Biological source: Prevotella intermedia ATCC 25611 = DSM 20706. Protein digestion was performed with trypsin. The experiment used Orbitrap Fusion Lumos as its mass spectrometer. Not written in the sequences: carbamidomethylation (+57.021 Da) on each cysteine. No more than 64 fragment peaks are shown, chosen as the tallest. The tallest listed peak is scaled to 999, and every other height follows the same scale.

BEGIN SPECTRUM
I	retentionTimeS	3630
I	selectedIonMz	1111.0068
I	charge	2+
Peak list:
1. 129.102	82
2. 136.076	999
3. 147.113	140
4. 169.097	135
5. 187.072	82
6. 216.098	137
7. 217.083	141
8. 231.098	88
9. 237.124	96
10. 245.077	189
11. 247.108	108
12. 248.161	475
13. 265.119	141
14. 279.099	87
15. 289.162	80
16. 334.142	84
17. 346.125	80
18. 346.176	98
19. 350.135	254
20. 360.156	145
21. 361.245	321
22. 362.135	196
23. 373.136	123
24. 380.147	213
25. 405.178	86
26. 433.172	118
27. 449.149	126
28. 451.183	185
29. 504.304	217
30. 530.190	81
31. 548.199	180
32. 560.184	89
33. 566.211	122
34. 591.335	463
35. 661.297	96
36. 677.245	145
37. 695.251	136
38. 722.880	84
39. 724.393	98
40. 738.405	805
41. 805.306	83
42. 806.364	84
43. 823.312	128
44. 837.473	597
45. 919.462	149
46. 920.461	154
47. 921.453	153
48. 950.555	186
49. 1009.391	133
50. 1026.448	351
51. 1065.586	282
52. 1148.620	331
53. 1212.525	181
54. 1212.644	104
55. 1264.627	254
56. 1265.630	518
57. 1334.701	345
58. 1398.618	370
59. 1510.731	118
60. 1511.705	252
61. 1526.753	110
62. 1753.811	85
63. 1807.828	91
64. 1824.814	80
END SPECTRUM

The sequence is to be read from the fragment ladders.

The uncharged mass of the precursor at m/z 1111.0068 (2+) is 2219.999 Da.

The y ladder begins at 19.018 (water plus a proton) and is read from the C-terminus:
y1 147.113: +128.095 = K
y2 248.161: +101.048 = T
y3 361.245: +113.084 = L/I
y4 504.304: +143.059 = E(+14.02)
y5 591.335: +87.031 = S
y6 738.405: +147.070 = F
y7 837.473: +99.068 = V
y8 950.555: +113.082 = L/I
y9 1065.586: +115.031 = D
y? 1526.753: +461.167 = an unread stretch
Remainder from the last y ion to MH+: 694.25 = an unread stretch

Here is the b series, read from the N-terminus and starting from a proton (1.007):
b? 187.072: +186.065 = a gap that could be W, or A + D, or E + G
b? 350.135: +163.063 = Y
b? 451.183: +101.048 = T
b? 566.211: +115.028 = D
b? 695.251: +129.040 = E
b? 823.312: +128.061 = Q
b? 1009.391: +186.079 = W

Given the precursor mass, the b ion at 1009.391 and the y ion at 1065.586 break bonds that are 147.04 apart: M(+15.99)

What the steps support is {186.065}YTDEQWM(ox)DLVFSE(me)LTK; they leave the rest open. Any L could be I.

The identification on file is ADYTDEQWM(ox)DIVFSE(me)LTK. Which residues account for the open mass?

AD weighs 186.064, for the gap of 186.065.
Peptide mass: 2219.993 Da (calculated).

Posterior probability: 0.90
Fragment ions:
- 129.102: y1-H2O
- 136.076: Imm-Y
- 147.113: y1
- 187.072: b2
- 217.083: internal-TD
- 231.098: internal-SE(me)
- 237.124: internal-YT-CO
- 245.077: internal-DE
- 247.108: internal-YT-H2O
- 248.161: y2
- 265.119: internal-YT
- 279.099: internal-DY
- 346.125: internal-TDE
- 350.135: b3
- 361.245: y3
- 362.135: internal-DYT-H2O
- 373.136: internal-DEQ
- 380.147: internal-DYT
- 433.172: b4-H2O
- 449.149: internal-WM(ox)D
- 451.183: b4
- 504.304: y4
- 548.199: b5-H2O
- 566.211: b5
- 591.335: y5
- 677.245: b6-H2O
- 695.251: b6
- 738.405: y6
- 805.306: b7-H2O
- 823.312: b7
- 837.473: y7
- 950.555: y8
- 1009.391: b8
- 1065.586: y9
- 1148.620: y10-CH4SO
- 1334.701: y11-CH4SO
- 1526.753: y12
- 1753.811: y14-NH3